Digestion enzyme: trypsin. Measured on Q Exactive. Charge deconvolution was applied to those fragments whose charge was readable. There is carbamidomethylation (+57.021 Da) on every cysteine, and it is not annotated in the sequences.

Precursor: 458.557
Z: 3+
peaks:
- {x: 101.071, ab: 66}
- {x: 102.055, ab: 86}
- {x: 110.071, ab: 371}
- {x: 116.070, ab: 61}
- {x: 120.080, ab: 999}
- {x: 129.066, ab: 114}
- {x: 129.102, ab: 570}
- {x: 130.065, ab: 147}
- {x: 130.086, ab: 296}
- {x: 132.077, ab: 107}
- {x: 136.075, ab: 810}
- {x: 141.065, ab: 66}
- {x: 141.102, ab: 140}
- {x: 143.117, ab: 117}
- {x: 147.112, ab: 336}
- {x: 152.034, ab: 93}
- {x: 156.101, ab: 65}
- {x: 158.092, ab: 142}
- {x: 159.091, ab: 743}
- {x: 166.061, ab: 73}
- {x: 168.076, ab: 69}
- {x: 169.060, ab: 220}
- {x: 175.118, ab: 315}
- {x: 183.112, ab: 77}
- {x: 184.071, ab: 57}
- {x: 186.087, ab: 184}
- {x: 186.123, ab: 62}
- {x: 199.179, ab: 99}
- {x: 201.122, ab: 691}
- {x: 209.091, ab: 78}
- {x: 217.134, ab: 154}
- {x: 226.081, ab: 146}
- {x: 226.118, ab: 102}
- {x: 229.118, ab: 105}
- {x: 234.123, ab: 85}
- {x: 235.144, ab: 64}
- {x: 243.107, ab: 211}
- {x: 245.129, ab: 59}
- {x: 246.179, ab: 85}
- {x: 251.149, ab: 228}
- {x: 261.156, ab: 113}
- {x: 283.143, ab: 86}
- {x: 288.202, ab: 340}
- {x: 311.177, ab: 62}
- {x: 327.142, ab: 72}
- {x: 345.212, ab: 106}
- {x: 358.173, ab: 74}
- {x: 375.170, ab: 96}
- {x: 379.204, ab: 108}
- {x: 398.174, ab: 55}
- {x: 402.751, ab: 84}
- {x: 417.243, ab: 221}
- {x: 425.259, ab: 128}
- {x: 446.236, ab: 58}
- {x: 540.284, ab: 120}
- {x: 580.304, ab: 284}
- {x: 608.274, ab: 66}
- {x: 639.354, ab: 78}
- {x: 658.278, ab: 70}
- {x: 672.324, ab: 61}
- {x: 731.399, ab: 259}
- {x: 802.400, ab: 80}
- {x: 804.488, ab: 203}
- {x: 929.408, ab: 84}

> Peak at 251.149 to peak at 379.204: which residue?
A gap of 128.055 fits glutamine (Q), residue mass 128.059.

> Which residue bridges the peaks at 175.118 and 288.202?
The gap is 113.084, which matches leucine or isoleucine (L/I), residue mass 113.084.

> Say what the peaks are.
175.118 y1 | 288.202 y2 | 417.243 y3 | 580.304 y4 | 251.149 b2 | 379.204 b3 | 608.274 b5 | 158.092 y1-NH3 | 101.071 immonium Q | 102.055 immonium E | 110.071 immonium H | 136.075 immonium Y | 159.091 immonium W

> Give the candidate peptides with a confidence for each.
  IHQNDWYELR (almost certain)